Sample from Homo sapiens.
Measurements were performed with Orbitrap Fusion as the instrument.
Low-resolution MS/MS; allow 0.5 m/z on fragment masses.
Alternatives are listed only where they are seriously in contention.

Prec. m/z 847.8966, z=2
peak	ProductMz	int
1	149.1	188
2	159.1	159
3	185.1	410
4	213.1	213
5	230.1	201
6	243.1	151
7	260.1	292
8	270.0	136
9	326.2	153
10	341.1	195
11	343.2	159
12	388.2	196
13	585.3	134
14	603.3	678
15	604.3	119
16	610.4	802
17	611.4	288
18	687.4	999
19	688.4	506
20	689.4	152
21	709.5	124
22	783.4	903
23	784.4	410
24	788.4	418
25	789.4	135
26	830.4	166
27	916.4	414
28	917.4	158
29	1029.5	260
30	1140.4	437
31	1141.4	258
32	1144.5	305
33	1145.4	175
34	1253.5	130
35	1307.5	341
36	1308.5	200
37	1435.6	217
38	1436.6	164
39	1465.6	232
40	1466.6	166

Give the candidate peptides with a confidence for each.
MQQYDLQGQPYGTR[+10.0083] - high

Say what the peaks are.
185.1: y1; 243.1: b2-NH3; 260.1: b2; 326.2: y3-NH3; 343.2: y3; 388.2: b3; 585.3: y5-H2O; 603.3: y5; 604.3: y5 isotope; 709.5: y12-H2O 2+; 788.4: y7; 789.4: y7 isotope; 916.4: y8; 917.4: y8 isotope; 1029.5: y9; 1144.5: y10; 1145.4: y10 isotope; 1307.5: y11; 1308.5: y11 isotope; 1435.6: y12; 1436.6: y12 isotope